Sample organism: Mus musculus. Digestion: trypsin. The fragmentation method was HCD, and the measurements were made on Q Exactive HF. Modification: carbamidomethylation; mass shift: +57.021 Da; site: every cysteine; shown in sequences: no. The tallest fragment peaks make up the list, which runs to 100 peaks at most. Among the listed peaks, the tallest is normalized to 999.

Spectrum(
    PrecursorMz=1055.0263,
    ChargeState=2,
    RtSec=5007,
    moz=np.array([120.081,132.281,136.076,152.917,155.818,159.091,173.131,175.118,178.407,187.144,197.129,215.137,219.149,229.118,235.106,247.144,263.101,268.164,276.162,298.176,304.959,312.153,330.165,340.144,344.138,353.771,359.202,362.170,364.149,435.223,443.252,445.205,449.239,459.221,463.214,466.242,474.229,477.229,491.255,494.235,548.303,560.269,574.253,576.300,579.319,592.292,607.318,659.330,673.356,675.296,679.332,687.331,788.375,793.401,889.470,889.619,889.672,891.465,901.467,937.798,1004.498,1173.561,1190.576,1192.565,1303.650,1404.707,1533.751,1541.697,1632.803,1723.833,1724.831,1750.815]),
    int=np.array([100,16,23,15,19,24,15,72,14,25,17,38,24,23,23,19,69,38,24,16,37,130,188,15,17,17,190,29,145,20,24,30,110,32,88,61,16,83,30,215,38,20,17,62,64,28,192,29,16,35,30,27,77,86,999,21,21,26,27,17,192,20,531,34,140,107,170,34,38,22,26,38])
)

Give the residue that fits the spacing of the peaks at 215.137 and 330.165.
Spacing 115.028 -> aspartate (D), residue mass 115.027.

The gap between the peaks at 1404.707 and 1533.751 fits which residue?
The interval measures 129.044 and matches glutamate (E), residue mass 129.043.

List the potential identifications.
LTDFVETIWDPLSTSQTR
Confidence: high, 99%
Alternatives: none

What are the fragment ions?
175.12 y1 +R; 276.16 y2 +T; 491.26 y4 +SQ; 679.33 y6 +ST; 889.47 y8 +PL; 1004.50 y9 +D; 1190.58 y10 +W; 1303.65 y11 +I; 1404.71 y12 +T; 1533.75 y13 +E; 1632.80 y14 +V; 215.14 b2 +LT; 330.17 b3 +D; 477.23 b4 +F; 576.30 b5 +V; 474.23 y4-NH3; 494.24 y9-NH3^2; 1173.56 y10-NH3; 197.13 b2-H2O; 312.15 b3-H2O; 459.22 b4-H2O; 687.33 b6-H2O; 788.38 b7-H2O; 901.47 b8-H2O; 187.14 a2; 449.24 a4; 548.30 a5; 219.15 int(FV-CO); 229.12 int(VE); 235.11 int(DF-CO); 247.14 int(FV); 263.10 int(DF); 298.18 int(PLS); 362.17 int(DFV); 364.15 int(TDF); 463.21 int(TDFV); 120.08 imm. F; 159.09 imm. W

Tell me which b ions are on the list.
b2, b3, b4 and b5.

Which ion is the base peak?
m/z 889.470 = y8; the last 8 residues (PLSTSQTR), charge 1+.

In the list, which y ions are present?
y1, y2, y4, y6, y8, y9, y10, y11, y12, y13 and y14.

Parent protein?
Intron Large complex component GCFC2 (Gcfc2, Q8BKT3), residues 551 to 568.